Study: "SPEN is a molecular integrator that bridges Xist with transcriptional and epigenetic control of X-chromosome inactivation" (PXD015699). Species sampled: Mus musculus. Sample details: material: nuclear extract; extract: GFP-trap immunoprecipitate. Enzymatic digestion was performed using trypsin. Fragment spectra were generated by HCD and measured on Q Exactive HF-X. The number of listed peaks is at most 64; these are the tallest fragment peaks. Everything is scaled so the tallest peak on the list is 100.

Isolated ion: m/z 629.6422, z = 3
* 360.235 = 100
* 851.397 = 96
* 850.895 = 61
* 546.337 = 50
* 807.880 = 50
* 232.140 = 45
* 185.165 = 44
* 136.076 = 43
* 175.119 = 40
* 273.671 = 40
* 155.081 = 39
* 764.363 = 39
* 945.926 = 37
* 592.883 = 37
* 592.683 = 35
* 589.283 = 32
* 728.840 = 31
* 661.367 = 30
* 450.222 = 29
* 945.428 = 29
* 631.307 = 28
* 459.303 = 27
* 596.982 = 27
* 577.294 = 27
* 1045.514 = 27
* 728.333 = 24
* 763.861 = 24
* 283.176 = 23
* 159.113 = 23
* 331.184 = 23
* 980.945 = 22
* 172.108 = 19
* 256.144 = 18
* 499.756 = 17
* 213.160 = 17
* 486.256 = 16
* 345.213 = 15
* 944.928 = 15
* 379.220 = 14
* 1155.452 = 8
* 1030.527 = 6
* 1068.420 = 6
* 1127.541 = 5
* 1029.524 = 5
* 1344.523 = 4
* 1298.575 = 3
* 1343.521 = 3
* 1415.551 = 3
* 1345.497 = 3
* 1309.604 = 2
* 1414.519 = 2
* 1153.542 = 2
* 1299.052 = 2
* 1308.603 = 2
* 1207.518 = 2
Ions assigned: 175.12 = y1 +R | 172.11 = y3^2+ +PA | 728.84 = y13^2+ | 764.36 = y14^2+ +A | 213.16 = b2 +VL | 360.24 = b3 +F | 661.37 = b6 +ATE | 1127.54 = b10 | 185.17 = a2
Hits:
  VLFATETFAM(ox)GVNM(ox)PAR, good, 90%
Mods: oxidation on M10 and oxidation on M14
Calculated mass: 1885.9066 Da
Error: -1.0 ppm
Bond coverage: 7 of 16
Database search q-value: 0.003
Precursor neutral mass: 1885.905 Da
Order not shown by the fragments: V1-L2, T5-E6, T7-M10, G11-M14, P15-A16